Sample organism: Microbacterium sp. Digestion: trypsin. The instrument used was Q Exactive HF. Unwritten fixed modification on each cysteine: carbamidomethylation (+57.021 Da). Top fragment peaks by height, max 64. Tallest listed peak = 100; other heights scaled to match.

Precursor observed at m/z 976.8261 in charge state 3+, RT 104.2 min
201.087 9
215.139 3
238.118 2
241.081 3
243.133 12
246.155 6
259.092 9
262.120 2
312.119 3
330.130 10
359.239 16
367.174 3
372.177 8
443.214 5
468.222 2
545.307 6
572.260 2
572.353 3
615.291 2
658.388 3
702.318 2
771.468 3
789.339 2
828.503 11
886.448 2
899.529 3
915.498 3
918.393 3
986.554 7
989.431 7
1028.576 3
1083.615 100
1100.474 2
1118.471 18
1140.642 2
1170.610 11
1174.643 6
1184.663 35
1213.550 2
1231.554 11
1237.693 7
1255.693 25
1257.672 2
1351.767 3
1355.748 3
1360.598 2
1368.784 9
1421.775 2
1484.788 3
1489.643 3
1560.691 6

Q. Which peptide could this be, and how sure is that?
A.
1) TQHTFSSEAELEEALATPSAGLIADLAR, 0.99

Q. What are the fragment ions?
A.
internal EA	201.087
internal EL-CO	215.139
internal EE-H2O	241.081
internal EL	243.133
y2	246.155
internal EE	259.092
internal EAE-H2O	312.119
internal EAE	330.130
y3	359.239
b3	367.174
internal ELE	372.177
internal EAEL	443.214
b4	468.222
y5	545.307
b5	615.291
y6	658.388
b6	702.318
y7	771.468
y8	828.503
y9	899.529
b8	918.393
y10	986.554
b9	989.431
y11	1083.615
b10-H2O	1100.474
b10	1118.471
y12	1184.663
b11-H2O	1213.550
b11	1231.554
y13-H2O	1237.693
y13	1255.693
y14-NH3	1351.767
b12	1360.598
y14	1368.784
b13	1489.643
b14	1560.691

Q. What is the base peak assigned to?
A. You are looking at y11 at m/z 1083.615, which corresponds to the last 11 residues (PSAGLIADLAR), charge 1+.

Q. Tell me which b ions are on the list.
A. b3, b4, b5, b6, b8, b9, b10, b11, b12, b13 and b14.

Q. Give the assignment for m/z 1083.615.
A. m/z 1083.615 is due to y11, that is, the last 11 residues (PSAGLIADLAR), charge 1+.

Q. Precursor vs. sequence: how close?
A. The calculated value is m/z 976.8244, and the resulting error is +1.8 ppm.